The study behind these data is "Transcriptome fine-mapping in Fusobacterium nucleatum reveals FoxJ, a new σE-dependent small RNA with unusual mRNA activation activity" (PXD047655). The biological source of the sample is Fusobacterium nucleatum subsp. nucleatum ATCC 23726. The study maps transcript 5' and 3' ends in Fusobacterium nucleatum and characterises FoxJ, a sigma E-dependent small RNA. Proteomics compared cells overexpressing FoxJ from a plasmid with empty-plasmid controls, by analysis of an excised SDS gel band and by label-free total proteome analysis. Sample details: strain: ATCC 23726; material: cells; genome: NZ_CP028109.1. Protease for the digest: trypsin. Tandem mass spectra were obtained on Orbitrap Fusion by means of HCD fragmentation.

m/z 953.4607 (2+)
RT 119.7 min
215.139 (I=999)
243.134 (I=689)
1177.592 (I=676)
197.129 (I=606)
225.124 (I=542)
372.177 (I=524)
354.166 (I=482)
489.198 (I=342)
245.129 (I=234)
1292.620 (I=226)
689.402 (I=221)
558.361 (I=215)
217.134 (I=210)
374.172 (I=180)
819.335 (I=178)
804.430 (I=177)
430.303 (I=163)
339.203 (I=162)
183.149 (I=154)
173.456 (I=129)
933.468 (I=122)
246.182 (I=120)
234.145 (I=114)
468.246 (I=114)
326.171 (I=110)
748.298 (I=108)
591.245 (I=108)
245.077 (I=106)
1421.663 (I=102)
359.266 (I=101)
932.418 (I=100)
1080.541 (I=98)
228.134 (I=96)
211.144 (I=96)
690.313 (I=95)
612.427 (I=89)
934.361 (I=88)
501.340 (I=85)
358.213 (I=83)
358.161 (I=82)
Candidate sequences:
- EIELEDPFEN[Deamidated]MGAALVK (0.99)
Modifications: deamidation on N10
Elemental formula: C84H132N18O30S
Theoretical neutral mass: 1904.9077 Da
Mass error: -0.5 ppm
Matched intensity: 73%
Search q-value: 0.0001
Measured neutral mass: 1904.907 Da
Interpreted peaks: [(215.139, "a_2"), (217.134, "internal-PF-28"), (225.124, "b_2-18"), (243.134, "b_2"), (245.077, "internal-ED"), (245.129, "internal-PF"), (246.182, "y_2"), (354.166, "b_3-18"), (358.161, "internal-LED"), (359.266, "y_3"), (372.177, "b_3"), (374.172, "internal-PFE"), (430.303, "y_4"), (489.198, "internal-EDPF"), (501.340, "y_5"), (558.361, "y_6"), (689.402, "y_7"), (804.430, "y_8"), (933.468, "y_9"), (1080.541, "y_10"), (1177.592, "y_11"), (1292.620, "y_12"), (1421.663, "y_13")]